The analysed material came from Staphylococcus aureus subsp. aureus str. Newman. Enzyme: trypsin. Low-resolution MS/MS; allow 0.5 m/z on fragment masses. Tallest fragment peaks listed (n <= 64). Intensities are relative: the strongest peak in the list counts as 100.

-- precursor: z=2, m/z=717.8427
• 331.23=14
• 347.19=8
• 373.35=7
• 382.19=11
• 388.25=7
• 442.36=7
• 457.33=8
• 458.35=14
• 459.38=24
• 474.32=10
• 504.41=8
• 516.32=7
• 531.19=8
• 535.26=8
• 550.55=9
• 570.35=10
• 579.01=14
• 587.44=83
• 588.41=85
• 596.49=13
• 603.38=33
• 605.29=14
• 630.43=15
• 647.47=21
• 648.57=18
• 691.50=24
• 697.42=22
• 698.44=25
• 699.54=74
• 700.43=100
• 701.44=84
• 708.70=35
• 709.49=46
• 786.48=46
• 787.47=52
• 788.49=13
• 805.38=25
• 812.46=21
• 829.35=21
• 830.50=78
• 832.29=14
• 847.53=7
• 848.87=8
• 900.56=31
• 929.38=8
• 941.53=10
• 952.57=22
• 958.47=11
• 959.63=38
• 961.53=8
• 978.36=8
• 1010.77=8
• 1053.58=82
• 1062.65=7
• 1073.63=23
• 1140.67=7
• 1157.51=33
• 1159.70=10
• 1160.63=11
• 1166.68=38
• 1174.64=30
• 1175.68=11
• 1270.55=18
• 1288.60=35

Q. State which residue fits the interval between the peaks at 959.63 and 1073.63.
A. A difference of 114.00 is observed; it matches asparagine (N), residue mass 114.04.

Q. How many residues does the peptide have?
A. Peptide length = 12 residues.

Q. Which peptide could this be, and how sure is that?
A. EMTNEEIEQAIK (99%)

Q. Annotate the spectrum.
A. 331.23 = y3 | 459.38 = y4 | 588.41 = y5 | 701.44 = y6 | 830.50 = y7 | 959.63 = y8 | 1073.63 = y9 | 1174.64 = y10 | 605.29 = b5 | 847.53 = b7 | 1288.60 = b11 | 442.36 = y4-17 | 570.35 = y5-18 | 812.46 = y7-18 | 941.53 = y8-18 | 579.01 = y10-18^2 | 458.35 = b4-18 | 829.35 = b7-18 | 958.47 = b8-18 | 1157.51 = b10-18 | 1270.55 = b11-18 | 708.70 = precursor-18^2 | 1175.68 = y10 iso1